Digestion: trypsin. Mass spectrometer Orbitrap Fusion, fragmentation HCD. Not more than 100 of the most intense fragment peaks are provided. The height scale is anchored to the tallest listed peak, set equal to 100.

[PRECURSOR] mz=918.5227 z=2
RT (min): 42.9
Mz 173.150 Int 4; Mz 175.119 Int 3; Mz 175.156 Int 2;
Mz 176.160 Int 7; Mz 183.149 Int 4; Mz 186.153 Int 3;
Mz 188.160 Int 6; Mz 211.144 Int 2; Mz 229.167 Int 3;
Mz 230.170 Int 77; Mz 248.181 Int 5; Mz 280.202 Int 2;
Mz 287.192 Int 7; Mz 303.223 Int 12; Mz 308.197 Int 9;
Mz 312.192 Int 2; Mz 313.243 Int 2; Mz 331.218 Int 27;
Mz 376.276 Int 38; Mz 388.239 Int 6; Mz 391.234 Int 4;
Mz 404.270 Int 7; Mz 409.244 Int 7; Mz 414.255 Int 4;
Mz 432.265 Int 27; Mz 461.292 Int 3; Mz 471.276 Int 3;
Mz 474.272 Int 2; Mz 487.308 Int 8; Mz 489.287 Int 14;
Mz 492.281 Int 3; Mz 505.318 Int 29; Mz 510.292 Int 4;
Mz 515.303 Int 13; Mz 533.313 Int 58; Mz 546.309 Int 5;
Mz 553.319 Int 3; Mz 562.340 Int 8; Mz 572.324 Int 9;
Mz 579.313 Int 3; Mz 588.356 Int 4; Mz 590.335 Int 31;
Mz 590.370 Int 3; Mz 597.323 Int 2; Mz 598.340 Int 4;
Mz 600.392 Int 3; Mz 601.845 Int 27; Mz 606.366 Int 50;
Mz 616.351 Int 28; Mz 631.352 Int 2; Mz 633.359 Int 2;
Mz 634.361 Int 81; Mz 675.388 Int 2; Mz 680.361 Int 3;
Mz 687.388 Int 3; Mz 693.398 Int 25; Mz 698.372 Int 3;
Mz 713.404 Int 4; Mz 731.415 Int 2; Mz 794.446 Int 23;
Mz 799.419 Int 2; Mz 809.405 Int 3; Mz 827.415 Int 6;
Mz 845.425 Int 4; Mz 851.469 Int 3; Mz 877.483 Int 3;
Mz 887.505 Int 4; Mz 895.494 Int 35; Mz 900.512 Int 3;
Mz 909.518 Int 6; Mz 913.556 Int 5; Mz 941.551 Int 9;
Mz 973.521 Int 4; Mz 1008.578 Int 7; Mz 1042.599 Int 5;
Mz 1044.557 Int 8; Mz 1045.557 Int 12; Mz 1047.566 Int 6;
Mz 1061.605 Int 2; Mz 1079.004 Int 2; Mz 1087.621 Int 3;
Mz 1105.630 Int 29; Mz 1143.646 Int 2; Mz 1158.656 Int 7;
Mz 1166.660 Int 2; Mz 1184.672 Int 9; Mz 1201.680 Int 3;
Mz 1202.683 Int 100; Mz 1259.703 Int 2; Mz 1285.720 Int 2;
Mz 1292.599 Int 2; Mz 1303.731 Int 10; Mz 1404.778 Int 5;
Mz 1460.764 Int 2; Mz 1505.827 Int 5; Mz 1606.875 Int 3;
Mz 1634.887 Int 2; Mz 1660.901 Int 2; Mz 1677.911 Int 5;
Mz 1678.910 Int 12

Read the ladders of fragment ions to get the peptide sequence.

The 2+ precursor ion, m/z 918.5227, has neutral mass 1835.031 Da.

Here is the y series, read from the C-terminus and starting from water plus a proton (19.018):
y1 376.276: +357.258 = K(+229.16)
y2 505.318: +129.042 = E
y3 606.366: +101.048 = T
y4 693.398: +87.032 = S
y5 794.446: +101.048 = T
y6 895.494: +101.048 = T
y7 1008.578: +113.084 = L/I
y8 1105.630: +97.052 = P
y9 1202.683: +97.053 = P
y10 1303.731: +101.048 = T
y11 1404.778: +101.047 = T
y12 1505.827: +101.049 = T
MH+ minus the last y ion: 330.21 = T with the terminal +229.16

In the b series, reading runs from the N-terminus and begins at a proton (1.007):
b1 331.218: +330.211 = T with the terminal +229.16
b2 432.265: +101.047 = T
b3 533.313: +101.048 = T
b4 634.361: +101.048 = T
b5 731.415: +97.054 = P
b7 941.551: +210.136 = perhaps L/I + P (order unknown)
b8 1042.599: +101.048 = T
b9 1143.646: +101.047 = T
b 1460.764: +317.118 = perhaps M + W (order unknown)
The whole peptide (MH+ - H2O) lies 357.26 above the last b ion, matching K(+229.16)

The spectrum matches [TMT6plex]-TTTTPPITTSTEK[TMT6plex], whose calculated mass is 1835.029 Da. Note that the steps do not separate L from I.

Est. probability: 0.99
Explained peaks: 183.15 is internal PI-CO; 211.14 is internal PI; 230.17 is cleaved tag; 303.22 is a1; 308.20 is internal PPI; 312.19 is internal PIT; 331.22 is b1; 376.28 is y1; 404.27 is a2; 409.24 is internal TPPI; 414.26 is b2-H2O; 432.27 is b2; 487.31 is y2-H2O; 505.32 is y2; 510.29 is internal PPITT; 515.30 is b3-H2O; 533.31 is b3; 553.32 is y8²⁺; 588.36 is y3-H2O; 597.32 is internal PPITTS; 601.85 is y9²⁺; 606.37 is y3; 616.35 is b4-H2O; 634.36 is b4; 675.39 is y4-H2O; 693.40 is y4; 713.40 is b5-H2O; 731.42 is b5; 794.45 is y5; 877.48 is y6-H2O; 895.49 is y6; 909.52 is p-H2O²⁺; 913.56 is a7; 941.55 is b7; 1008.58 is y7; 1042.60 is b8; 1087.62 is y8-H2O; 1105.63 is y8; 1143.65 is b9; 1184.67 is y9-H2O; 1202.68 is y9; 1285.72 is y10-H2O; 1303.73 is y10; 1404.78 is y11; 1460.76 is b12; 1505.83 is y12